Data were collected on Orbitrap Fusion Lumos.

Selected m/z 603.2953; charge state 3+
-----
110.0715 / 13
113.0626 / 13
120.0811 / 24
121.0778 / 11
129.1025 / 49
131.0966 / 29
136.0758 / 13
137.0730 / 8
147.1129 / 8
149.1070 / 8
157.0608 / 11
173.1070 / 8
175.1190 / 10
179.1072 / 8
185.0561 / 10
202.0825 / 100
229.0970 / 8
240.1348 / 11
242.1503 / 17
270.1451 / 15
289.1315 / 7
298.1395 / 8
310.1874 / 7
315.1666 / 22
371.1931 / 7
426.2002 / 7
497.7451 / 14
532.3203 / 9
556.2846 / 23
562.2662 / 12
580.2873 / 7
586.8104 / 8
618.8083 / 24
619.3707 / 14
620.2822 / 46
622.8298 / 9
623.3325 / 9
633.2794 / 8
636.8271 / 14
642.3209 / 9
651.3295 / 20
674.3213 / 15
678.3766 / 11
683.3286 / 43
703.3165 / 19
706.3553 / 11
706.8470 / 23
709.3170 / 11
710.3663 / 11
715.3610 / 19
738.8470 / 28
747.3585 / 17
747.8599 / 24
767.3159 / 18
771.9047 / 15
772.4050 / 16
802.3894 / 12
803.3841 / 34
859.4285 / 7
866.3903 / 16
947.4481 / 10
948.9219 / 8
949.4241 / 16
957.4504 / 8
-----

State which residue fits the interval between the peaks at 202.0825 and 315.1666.
Gap 113.0841: leucine or isoleucine (L/I), residue mass 113.0841.

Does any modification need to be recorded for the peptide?
Yes; oxidation on M10 and oxidation on M14.

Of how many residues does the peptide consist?
The peptide is 15 residues long.

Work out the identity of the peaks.
175.1190 -> y1 +R | 620.2822 -> y5 | 767.3159 -> y6 +M[+15.9949] | 866.3903 -> y7 +V | 497.7451 -> y8 2+ +K | 562.2662 -> y9 2+ +E | 618.8083 -> y10 2+ +L | 683.3286 -> y11 2+ +E | 747.3585 -> y12 2+ +Q | 202.0825 -> b2 +SN | 315.1666 -> b3 +L | 556.2846 -> y5-CH4SO | 703.3165 -> y6-CH4SO | 802.3894 -> y7-CH4SO | 586.8104 -> y10-CH4SO 2+ | 651.3295 -> y11-CH4SO 2+ | 674.3213 -> y11-H2O 2+ | 715.3610 -> y12-CH4SO 2+ | 738.8470 -> y12-NH3 2+ | 185.0561 -> b2-NH3 | 298.1395 -> b3-NH3 | 426.2002 -> b4-NH3 | 371.1931 -> LQE internal | 747.8599 -> y12 2+ isotope

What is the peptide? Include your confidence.
SNLQELEKVM[+15.9949]PNSM[+15.9949]R
Conf.: 99%

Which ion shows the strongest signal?
m/z 202.0825 is labelled b2, which refers to the first 2 residues (SN), charge 1+.